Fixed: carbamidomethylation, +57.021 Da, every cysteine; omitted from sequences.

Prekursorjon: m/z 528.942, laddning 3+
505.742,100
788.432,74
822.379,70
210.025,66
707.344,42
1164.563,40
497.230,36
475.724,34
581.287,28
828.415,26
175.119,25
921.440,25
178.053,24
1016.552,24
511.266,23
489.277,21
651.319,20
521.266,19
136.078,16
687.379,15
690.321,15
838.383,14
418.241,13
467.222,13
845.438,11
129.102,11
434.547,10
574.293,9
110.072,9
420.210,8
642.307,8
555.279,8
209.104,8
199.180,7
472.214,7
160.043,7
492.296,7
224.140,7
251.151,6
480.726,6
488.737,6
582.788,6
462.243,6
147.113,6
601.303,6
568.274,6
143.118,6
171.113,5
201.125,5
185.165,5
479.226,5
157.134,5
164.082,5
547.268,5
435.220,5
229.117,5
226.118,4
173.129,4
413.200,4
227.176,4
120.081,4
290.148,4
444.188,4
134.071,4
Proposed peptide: AVIHAATVDW(+31.99)AKDR
ID confidence: strong
Formula: C69H109N21O22
Bonds covered: 11 of 13
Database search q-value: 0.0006
Organism: Chlamydomonas reinhardtii
Precursor neutral mass: 1583.804 Da
Order not fixed by the main ion series: A1-V2, A6-T7
Explained peaks: 110.072 -> imm. H; 143.118 -> a2; 171.113 -> b2; 175.119 -> y1; 290.148 -> y2; 418.241 -> y3; 434.547 -> y11+++; 489.277 -> y4; 492.296 -> b5; 547.268 -> y9++; 582.788 -> y10++; 642.307 -> y11-H2O++; 651.319 -> y11++; 690.321 -> y5-NH3; 707.344 -> y5; 822.379 -> y6; 921.440 -> y7; 1164.563 -> y10

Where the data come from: Sample species: Chlamydomonas reinhardtii. Sample conditions: material: isolated lipid droplets; treatment: nitrogen starvation; genotype: wild type. Protease for the digest: trypsin. Instrument of acquisition: Q Exactive HF.